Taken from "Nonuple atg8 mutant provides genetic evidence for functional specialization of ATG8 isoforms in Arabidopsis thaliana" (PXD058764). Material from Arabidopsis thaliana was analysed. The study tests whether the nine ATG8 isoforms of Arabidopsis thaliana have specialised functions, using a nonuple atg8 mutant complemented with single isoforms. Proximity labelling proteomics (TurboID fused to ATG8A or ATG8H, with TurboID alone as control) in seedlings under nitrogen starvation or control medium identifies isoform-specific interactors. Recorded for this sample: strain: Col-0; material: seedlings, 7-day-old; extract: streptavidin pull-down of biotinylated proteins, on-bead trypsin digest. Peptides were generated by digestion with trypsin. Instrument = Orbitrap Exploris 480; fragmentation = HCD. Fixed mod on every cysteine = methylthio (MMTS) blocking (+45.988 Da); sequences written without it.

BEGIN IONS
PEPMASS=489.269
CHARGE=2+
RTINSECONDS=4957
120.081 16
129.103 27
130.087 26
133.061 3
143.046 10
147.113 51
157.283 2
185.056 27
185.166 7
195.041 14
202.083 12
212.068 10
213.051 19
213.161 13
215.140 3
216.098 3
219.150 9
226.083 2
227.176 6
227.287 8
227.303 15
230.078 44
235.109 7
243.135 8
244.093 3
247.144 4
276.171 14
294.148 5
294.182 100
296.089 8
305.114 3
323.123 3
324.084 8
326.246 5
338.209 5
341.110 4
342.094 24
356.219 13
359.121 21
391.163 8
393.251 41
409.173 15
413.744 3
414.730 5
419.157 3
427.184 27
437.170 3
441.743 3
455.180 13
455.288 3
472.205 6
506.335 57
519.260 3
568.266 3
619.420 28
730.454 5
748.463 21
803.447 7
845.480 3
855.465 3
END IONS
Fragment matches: 120.081 imm. F; 129.103 y1-H2O; 130.087 y1-NH3; 147.113 y1; 216.098 a2; 226.083 b2-H2O; 244.093 b2; 341.110 b3-H2O; 342.094 b3-NH3; 359.121 b3; 393.251 y3; 455.180 b4-NH3; 472.205 b4; 506.335 y4; 568.266 b5-NH3; 619.420 y5
Likeliest peptide: ENDIIFVK - probable
PTMs: none | Backbone bonds with an ion: 5 of 7 | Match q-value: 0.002 | Measured neutral mass: 976.523 Da